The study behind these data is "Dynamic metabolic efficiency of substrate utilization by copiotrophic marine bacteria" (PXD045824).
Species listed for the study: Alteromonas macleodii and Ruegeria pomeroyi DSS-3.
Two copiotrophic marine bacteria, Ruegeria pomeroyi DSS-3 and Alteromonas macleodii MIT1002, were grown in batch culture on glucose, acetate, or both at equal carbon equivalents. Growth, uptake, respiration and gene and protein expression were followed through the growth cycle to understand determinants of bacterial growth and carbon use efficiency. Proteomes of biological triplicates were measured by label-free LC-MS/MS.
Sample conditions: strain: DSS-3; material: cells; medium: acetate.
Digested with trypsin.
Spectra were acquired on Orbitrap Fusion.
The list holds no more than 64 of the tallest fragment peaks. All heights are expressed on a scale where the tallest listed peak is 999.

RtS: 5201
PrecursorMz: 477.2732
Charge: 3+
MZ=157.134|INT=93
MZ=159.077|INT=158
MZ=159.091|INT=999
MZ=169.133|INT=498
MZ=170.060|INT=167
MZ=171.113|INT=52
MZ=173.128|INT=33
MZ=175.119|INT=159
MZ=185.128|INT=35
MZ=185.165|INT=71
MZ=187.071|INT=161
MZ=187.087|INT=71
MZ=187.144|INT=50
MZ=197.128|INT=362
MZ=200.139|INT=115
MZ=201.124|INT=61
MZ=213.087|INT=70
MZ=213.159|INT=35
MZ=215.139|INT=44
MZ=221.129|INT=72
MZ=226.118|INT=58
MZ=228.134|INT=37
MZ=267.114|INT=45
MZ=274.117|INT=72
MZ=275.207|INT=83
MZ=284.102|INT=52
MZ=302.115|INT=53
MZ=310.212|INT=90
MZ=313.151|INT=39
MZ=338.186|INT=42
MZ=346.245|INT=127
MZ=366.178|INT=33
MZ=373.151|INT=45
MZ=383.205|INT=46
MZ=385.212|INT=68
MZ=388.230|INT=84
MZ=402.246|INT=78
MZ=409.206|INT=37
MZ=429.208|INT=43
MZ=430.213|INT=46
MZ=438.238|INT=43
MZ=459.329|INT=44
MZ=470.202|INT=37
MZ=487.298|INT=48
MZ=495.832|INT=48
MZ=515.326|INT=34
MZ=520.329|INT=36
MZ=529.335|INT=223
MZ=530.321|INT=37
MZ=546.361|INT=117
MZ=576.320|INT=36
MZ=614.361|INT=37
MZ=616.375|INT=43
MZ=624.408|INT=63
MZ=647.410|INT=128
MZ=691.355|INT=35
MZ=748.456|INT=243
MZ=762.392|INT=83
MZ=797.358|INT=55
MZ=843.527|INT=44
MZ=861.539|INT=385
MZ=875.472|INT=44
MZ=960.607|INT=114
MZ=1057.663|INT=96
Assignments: immonium W (159.09) | int(PV-CO) (169.13) | y8 (861.54) | int(PV) (197.13) | y7 (748.46) | y10^2+ (529.34) | b2 (187.07) | a2 (159.08) | y6 (647.41) | y3 (346.25) | y5 (546.36) | int(AK) (200.14) | y9 (960.61) | y10 (1057.66) | int(IA-CO) (157.13) | int(PVL) (310.21) | y2 (275.21) | int(DW-CO) (274.12) | int(VL-CO) (185.17) | int(SI) (201.12) | int(DW) (302.12) | int(LT-CO) (187.14) | int(WPV) (383.21) | b3 (373.15) | y8-H2O (843.53) | int(LT) (215.14) | y4 (459.33) | b4 (470.20) | y10-H2O^2+ (520.33) | int(VL) (213.16) | int(IA) (185.13) | int(SI-CO) (173.13)
Ranking: {"ADWPVLTTSIAKK": 0.99}
Chemical formula: C66H108N16O19 | Calculated mass: 1428.7977 Da | Precursor error: +0.1 ppm | Matched intensity: 72% | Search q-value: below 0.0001 | Organism: Ruegeria pomeroyi | Measured neutral mass: 1428.798 Da | Order not shown by the fragments: A1-D2